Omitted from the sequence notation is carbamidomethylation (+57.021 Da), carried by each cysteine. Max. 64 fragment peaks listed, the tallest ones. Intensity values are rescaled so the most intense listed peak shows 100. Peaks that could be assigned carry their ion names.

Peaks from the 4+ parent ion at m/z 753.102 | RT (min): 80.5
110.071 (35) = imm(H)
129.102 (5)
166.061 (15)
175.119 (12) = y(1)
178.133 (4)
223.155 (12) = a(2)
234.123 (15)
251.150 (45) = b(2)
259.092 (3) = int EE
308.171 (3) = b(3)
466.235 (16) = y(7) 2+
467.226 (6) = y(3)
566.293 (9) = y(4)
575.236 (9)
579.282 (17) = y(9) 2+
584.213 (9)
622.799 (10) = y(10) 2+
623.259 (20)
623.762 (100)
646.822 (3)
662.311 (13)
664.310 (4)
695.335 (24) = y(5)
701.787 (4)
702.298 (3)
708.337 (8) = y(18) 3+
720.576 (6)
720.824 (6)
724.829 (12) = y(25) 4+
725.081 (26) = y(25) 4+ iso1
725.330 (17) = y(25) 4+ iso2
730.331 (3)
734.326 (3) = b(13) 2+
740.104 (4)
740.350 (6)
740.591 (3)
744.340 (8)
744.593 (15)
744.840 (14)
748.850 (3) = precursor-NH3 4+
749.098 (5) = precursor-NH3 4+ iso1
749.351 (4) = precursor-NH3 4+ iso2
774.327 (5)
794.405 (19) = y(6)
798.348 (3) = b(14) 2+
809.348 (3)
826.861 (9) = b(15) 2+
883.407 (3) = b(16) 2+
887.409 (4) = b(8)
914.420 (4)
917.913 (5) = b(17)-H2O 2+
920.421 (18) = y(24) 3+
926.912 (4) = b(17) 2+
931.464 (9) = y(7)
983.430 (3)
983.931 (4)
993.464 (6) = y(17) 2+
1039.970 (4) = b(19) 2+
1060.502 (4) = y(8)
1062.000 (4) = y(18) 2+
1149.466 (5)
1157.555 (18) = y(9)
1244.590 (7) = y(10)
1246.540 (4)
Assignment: LHGQEQGHHGQEEQGLSPEHVEVYER
Conf.: 99%
Competing matches: none close
Mods: none
Chemical formula: C127H189N41O45
Calculated monoisotopic mass: 3008.3761 Da
Matched intensity: 56%
Protein match: Protamine-2 (PRM2, P04554)
Organism: Homo sapiens
Precursor neutral mass: 3008.379 Da
Stretches of unproven order: Q4-H8, G10-E13, Y24-E25

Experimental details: Source species: Homo sapiens. Recorded for this sample: material: ejaculated spermatozoa. Fragmentation = HCD.